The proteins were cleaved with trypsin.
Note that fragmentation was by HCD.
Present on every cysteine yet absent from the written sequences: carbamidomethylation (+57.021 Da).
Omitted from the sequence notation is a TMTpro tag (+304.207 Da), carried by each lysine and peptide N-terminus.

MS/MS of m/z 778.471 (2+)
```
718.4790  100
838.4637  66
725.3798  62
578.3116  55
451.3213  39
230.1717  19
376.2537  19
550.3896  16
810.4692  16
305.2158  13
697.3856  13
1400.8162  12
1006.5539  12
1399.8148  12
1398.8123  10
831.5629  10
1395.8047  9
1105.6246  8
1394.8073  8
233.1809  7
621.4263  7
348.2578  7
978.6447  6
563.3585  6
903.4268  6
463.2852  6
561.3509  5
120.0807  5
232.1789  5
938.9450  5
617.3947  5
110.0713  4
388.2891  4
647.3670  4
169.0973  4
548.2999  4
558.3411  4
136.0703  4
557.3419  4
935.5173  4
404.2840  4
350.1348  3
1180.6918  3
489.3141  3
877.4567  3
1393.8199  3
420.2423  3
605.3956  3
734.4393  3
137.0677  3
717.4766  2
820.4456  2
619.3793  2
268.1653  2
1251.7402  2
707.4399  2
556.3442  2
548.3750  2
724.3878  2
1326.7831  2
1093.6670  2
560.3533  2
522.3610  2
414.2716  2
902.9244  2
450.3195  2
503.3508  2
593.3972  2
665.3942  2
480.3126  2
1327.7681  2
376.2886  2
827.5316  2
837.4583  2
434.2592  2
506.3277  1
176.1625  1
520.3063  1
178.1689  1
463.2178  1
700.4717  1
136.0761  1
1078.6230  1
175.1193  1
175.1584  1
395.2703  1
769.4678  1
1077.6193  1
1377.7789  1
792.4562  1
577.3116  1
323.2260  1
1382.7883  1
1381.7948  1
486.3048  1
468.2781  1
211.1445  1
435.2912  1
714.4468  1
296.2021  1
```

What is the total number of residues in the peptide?
It has 9 residues.

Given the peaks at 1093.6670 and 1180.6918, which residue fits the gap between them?
They sit 87.0248 apart, and that matches serine (S) (residue mass 87.0320).

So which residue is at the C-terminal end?
Lysine, i.e. K.

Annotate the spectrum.
y1 451.3213, y2 550.3896, y3 621.4263, y4 718.4790, y5 831.5629, y7 1093.6670, y8 1180.6918, b1 376.2537, b2 463.2852, b3 578.3116, b4 725.3798, b5 838.4637, b6 935.5173, b7 1006.5539, b8 1105.6246, y4-H2O 700.4717, a1 348.2578, a2 435.2912, a4 697.3856, a5 810.4692, precursor-H2O²⁺ 769.4678, internal-PA 169.0973, internal-LP 211.1445, internal-PAV 268.1653, internal-SDF 350.1348, internal-SDFL 463.2178, imm F 120.0807, intact tag 305.2158

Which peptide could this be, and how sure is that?
ASDFLPAVK
P(correct): 99%

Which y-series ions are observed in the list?
y1, y2, y3, y4, y5, y7 and y8.

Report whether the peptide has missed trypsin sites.
No site was missed.

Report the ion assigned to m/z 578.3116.
mz=578.3116; ion=b3; description=the first 3 residues (ASD), charge 1+

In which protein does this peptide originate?
Katanin p80 WD40 repeat-containing subunit B1 (KATNB1, Q9BVA0), residues 467 to 475.